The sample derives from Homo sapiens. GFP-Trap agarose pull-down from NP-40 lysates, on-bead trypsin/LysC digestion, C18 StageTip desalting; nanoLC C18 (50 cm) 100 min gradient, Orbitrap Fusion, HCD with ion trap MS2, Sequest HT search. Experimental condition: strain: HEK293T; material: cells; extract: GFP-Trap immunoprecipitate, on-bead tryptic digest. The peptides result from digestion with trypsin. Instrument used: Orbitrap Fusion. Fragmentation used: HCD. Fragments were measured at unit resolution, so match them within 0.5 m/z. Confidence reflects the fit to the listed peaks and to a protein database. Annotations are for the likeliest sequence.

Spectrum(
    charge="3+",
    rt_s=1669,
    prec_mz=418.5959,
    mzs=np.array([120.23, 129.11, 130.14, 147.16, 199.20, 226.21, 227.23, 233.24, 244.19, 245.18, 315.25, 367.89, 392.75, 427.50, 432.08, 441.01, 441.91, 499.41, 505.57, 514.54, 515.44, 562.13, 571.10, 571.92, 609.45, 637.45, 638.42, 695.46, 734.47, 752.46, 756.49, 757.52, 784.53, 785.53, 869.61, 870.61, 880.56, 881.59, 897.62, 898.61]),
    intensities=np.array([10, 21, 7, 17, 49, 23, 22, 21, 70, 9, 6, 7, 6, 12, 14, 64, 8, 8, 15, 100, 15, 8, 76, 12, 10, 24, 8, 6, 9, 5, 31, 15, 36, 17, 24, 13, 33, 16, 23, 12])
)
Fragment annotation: y1 +K 147.16, y4(2+) +NLL 244.19, y8(2+) 514.54, b2 +KP 226.21, b7(2+) 441.01, y1-H2O 129.11, b4-H2O 499.41
Plausible peptides:
  KPKYIHNLLK | 95%
Formula: C60H100N16O13
Precursor error: +0.2 ppm
Share of listed intensity explained: 34%
Bond coverage: 4 of 9
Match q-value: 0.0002
From protein: Nuclear speckle splicing regulatory protein 1 (NSRP1, Q9H0G5)
Protein positions: 100-109
Taxon: Homo sapiens
Precursor neutral mass: 1252.766 Da
Stretches of unproven order: K1-P2, K3-H6